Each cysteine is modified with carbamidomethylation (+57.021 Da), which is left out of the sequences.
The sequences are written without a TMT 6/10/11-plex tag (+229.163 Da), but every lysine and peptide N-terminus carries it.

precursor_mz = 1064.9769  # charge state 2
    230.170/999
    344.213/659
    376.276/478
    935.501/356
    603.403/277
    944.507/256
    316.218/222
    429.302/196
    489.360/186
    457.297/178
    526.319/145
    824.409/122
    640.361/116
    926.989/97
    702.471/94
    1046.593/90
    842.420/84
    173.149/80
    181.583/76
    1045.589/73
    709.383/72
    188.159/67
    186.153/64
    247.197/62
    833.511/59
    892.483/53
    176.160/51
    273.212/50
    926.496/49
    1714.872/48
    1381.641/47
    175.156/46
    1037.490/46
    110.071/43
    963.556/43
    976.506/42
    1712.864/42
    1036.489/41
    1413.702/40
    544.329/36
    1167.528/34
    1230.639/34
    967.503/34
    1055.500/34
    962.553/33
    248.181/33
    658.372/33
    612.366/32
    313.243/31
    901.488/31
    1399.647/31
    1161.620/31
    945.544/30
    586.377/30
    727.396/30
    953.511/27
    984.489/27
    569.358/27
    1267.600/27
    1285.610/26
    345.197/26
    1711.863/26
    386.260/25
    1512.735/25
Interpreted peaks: {"intact tag": 230.170, "a1": 316.218, "b1": 344.213, "y1": 376.276, "a2": 429.302, "b2": 457.297, "y2": 489.360, "b3-H3PO4": 526.319, "y3-NH3": 586.377, "y3": 603.403, "b4-H3PO4": 640.361, "y4": 702.471, "y5": 833.511, "y6": 962.553, "y7-CH4SO": 1045.589, "y7-CH4SO M+1": 1046.593}
Peptide call: NIS[Phospho]NS[Phospho]DM[Oxidation]EMVNLK, 99%
Mods: phosphorylation on S3, phosphorylation on S5 and oxidation on M7; Theoretical neutral mass: 2127.9389 Da; Precursor mass error: +0.2 ppm; Intensity explained: 59%; Bonds covered: 8 of 12; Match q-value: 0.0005; Organism: Plasmodium falciparum; Precursor neutral mass: 2127.939 Da; Order taken from the database: S3-M7

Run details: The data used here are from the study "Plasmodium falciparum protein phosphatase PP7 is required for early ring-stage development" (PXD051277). organism=Plasmodium falciparum 3D7. Sample details: strain: 3D7 DiCre PP7-HA:loxP; material: schizonts (saponin-lysed parasite pellet); medium: RPMI 1640 with Albumax II in human erythrocytes; extract: SMOAC phosphopeptide enrichment, basic reversed-phase fractionation; tmt channels: vehicle (DMSO) vs rapamycin-induced PP7 disruption, 5 each; fraction: fraction 4. The enzyme used for digestion was trypsin. Spectra were recorded on Orbitrap Eclipse using HCD fragmentation.